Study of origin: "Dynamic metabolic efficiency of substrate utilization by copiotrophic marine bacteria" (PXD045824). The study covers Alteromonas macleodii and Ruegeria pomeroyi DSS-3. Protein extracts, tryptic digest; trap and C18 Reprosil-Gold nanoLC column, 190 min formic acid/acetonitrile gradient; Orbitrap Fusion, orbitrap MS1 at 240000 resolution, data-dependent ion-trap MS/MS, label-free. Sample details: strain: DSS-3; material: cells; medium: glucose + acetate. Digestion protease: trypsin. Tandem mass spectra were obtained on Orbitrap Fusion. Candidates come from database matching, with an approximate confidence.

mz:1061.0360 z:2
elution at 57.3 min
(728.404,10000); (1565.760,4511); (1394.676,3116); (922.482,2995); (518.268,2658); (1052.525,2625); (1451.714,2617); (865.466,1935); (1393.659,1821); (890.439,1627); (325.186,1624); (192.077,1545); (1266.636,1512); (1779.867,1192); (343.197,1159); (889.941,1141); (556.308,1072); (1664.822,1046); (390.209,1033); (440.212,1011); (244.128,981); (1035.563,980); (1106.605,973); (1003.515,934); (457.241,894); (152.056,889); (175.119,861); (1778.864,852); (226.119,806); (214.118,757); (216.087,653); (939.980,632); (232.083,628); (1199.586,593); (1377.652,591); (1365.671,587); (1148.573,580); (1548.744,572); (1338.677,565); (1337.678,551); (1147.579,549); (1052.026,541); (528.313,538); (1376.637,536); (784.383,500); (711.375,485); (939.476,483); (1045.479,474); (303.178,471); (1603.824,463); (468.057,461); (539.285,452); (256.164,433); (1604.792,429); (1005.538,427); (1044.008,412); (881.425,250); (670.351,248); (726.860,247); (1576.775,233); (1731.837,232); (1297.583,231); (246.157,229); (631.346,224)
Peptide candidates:
#1 DKVNVNGGAC(+57.02)ALGHPIGASGAR (confidence 0.99)
Modifications: carbamidomethylation on C10
Theoretical neutral mass: 2120.0545 Da
Precursor error: +1.4 ppm
Bonds covered: 20 of 21
Protein's organism: Ruegeria pomeroyi
Neutral mass: 2120.057 Da
Fragment annotation: 728.40 y8+ | 1565.76 y17+ | 1394.68 y15+ | 922.48 y10+ | 518.27 y6+ | 1052.53 prec-NH3++ | 1451.71 y16+ | 865.47 y9+ | 1393.66 b14+ | 890.44 y19++ isotope | 325.19 b3-H2O+ | 1266.64 y13+ | 1779.87 y19+ isotope | 343.20 b3+ | 889.94 y19++ | 556.31 b5+ | 1664.82 y18+ | 390.21 y4+ | 440.21 b4-NH3+ | 244.13 b2+ | 1035.56 y11+ | 1106.61 y12+ | 1003.52 y21++ | 457.24 b4+ | 175.12 y1+ | 1778.86 y19+ | 226.12 b2-H2O+ | 214.12 VN internal | 939.98 y20++ isotope | 1199.59 b12+ | 1377.65 y15-NH3+ | 1365.67 a14+ | 1548.74 y17-NH3+ | 1338.68 y14+ isotope | 1337.68 y14+ | 1052.03 prec-H2O++ | 528.31 a5+ | 1376.64 b14-NH3+ | 784.38 b8+ | 711.38 y8-NH3+ | 939.48 y20++ | 303.18 y3+ | 1603.82 b16+ | 539.29 b5-NH3+ | 881.43 y19-NH3++ | 670.35 b6+ | 1731.84 b18+ | 246.16 y2+ | 631.35 y7+